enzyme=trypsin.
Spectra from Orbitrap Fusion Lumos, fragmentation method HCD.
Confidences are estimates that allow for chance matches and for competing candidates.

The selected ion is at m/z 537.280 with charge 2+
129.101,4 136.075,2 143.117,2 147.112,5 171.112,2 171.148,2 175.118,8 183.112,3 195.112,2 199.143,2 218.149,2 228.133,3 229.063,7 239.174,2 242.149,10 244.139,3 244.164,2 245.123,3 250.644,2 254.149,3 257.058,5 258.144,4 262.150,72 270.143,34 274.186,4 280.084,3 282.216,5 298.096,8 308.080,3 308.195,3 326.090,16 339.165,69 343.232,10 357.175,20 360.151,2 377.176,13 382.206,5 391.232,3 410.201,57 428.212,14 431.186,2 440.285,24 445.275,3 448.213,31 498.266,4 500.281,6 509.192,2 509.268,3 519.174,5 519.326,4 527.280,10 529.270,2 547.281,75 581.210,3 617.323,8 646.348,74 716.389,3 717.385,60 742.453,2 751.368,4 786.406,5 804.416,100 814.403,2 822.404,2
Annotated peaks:
175.118  y1
262.150  y2
377.176  y3
448.213  y4
547.281  y5
646.348  y6
717.385  y7
804.416  y8
270.143  b3
357.175  b4
428.212  b5
527.280  b6
244.139  y2-H2O
245.123  y2-NH3
360.151  y3-NH3
431.186  y4-NH3
529.270  y5-H2O
786.406  y8-H2O
339.165  b4-H2O
410.201  b5-H2O
509.268  b6-H2O
242.149  a3
143.117  int AV-CO
171.112  int AV
171.148  int VV-CO
199.143  int VV
258.144  int SAV
Proposed sequence: (fo)-GALSAVVADSR
Confidence: 85%
Not ruled out: none found
Modified residues: formylation on the N-terminus
Elemental formula: C44H76N14O17
Monoisotopic mass: 1072.5513 Da
Bond coverage: 8 of 10
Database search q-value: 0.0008
Neutral mass: 1072.545 Da
Order not shown by the fragments: G1-L3